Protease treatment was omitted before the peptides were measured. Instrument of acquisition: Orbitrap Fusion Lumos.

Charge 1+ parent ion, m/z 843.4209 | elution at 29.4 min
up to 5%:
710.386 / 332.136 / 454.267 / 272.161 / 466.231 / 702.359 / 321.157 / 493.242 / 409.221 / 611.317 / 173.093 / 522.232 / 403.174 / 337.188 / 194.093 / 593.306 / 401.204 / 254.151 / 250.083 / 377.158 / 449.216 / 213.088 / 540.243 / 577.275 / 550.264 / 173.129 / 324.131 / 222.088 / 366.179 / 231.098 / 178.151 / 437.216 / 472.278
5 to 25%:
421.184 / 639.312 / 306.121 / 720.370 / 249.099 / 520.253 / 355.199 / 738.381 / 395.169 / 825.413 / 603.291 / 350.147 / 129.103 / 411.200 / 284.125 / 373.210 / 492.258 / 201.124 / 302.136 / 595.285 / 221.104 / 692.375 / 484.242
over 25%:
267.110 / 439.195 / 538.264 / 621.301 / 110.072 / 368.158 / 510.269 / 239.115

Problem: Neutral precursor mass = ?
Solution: 842.414 Da, where the mass equals 1 times (m/z − 1.00728).

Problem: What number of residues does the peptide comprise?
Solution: The peptide is 8 residues long.

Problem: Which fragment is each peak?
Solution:
* 267.110 = b2 +HE
* 368.158 = b3 +T
* 439.195 = b4 +A
* 538.264 = b5 +V
* 639.312 = b6 +T
* 738.381 = b7 +V
* 421.184 = b4-H2O
* 520.253 = b5-H2O
* 621.301 = b6-H2O
* 720.370 = b7-H2O
* 239.115 = a2
* 411.200 = a4
* 510.269 = a5
* 611.317 = a6
* 710.386 = a7
* 825.413 = precursor-H2O
* 173.093 = TA internal
* 173.129 = VT-CO internal
* 201.124 = VT internal
* 213.088 = ET-H2O internal
* 231.098 = ET internal
* 254.151 = TAV-H2O internal
* 272.161 = TAV internal
* 284.125 = ETA-H2O internal
* 302.136 = ETA internal
* 373.210 = TAVT internal
* 401.204 = ETAV internal
* 110.072 = immonium H

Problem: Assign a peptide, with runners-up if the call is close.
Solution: HETAVTVS - 99%